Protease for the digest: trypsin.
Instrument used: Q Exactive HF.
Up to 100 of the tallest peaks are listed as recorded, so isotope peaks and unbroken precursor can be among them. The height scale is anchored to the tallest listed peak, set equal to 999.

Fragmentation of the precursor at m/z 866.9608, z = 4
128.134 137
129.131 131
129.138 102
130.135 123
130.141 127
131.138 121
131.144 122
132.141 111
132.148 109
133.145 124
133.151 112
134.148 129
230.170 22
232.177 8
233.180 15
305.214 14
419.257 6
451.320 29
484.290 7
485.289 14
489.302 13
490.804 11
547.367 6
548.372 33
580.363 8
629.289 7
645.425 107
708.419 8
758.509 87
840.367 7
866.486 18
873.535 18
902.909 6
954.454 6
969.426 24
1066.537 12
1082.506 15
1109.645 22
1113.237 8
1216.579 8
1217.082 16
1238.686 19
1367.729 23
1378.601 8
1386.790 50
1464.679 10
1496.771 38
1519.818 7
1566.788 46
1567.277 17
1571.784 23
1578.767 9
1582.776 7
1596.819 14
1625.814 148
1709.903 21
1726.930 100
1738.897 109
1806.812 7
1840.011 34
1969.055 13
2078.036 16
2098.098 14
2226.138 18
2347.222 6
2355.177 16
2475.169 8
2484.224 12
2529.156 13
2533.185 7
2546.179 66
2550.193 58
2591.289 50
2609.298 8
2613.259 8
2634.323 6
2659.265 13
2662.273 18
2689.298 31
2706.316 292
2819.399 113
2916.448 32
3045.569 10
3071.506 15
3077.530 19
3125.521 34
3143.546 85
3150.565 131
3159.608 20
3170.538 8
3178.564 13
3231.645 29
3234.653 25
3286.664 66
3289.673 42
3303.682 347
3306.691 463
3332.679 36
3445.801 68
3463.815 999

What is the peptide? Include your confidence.
1) [+304.2071]-NK[+304.2071]EEEEEEIPNEIREDDLPPK[+304.2071] 0.99

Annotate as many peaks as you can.
451.320 y1+, 548.372 y2+, 645.425 y3+, 758.509 y4+, 873.535 y5+, 1386.790 y9+, 1726.930 y12+, 1840.011 y13+, 1969.055 y14+, 2098.098 y15+, 419.257 b1+, 490.804 b3++, 1109.645 b4+, 1238.686 b5+, 1367.729 b6+, 1496.771 b7+, 1625.814 b8+, 1738.897 b9+, 1709.903 y12-NH3+, 2689.298 b17-H2O+, 305.214 whole tag, 128.134 tag reporter, 129.131 tag reporter, 129.138 tag reporter, 130.135 tag reporter, 130.141 tag reporter, 131.138 tag reporter, 131.144 tag reporter, 132.141 tag reporter, 132.148 tag reporter, 133.145 tag reporter, 133.151 tag reporter, 134.148 tag reporter